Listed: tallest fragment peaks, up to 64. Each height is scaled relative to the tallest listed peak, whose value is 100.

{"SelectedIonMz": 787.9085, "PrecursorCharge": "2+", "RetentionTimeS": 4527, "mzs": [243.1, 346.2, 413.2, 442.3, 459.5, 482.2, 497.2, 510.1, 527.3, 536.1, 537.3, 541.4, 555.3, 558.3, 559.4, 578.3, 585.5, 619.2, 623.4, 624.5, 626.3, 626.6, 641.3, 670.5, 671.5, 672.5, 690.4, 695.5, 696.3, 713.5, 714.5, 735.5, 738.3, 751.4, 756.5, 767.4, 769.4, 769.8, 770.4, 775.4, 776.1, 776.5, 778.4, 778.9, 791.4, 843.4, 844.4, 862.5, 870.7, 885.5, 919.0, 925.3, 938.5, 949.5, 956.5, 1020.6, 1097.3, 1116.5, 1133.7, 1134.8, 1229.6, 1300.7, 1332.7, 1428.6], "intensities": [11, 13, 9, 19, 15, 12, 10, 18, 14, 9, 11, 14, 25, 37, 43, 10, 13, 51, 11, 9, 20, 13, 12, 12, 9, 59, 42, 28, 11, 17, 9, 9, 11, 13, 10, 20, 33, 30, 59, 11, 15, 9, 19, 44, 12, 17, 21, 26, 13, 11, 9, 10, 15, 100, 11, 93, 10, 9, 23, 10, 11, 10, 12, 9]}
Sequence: LEAQLASATAC[+57.0215]LAQK
Confidence: confident
Alternative assignments: none in contention
Modified residues: carbamidomethylation on C11 | Theoretical neutral mass: 1573.8134 Da | Precursor error: -6.9 ppm | Cleavages seen: 11 of 14 | Protein: Uncharacterized protein (AB1Y20_022196, A0AB34JHP2) | Residues: 175-189 | Residues whose order the peaks leave open: L1-E2, A3-Q4, C11-L12
Explained peaks: 346.2 = y3, 619.2 = y5, 690.4 = y6, 791.4 = y7, 862.5 = y8, 949.5 = y9, 1020.6 = y10, 1133.7 = y11, 1332.7 = y13, 243.1 = b2, 442.3 = b4, 555.3 = b5, 626.3 = b6, 713.5 = b7, 885.5 = b9, 956.5 = b10, 1229.6 = b12, 1300.7 = b13, 1428.6 = b14, 672.5 = y6-H2O, 558.3 = y11-H2O(2+), 537.3 = b5-H2O, 695.5 = b7-H2O, 767.4 = b8-NH3, 938.5 = b10-H2O, 527.3 = a5, 778.9 = prec-H2O(2+), 696.3 = b7-H2O+i, 714.5 = b7+i, 1134.8 = y11+i

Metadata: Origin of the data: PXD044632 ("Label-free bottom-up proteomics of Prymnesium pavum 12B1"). Sample from Prymnesium parvum. Sample details: strain: 12B1; material: lyophilized cell pellet; extract: tryptic peptides (urea/SDS lysate). Protein digestion was performed with trypsin. Instrument = Orbitrap Fusion; fragmentation = CID. Fragments were measured at unit resolution, so match them within 0.5 m/z.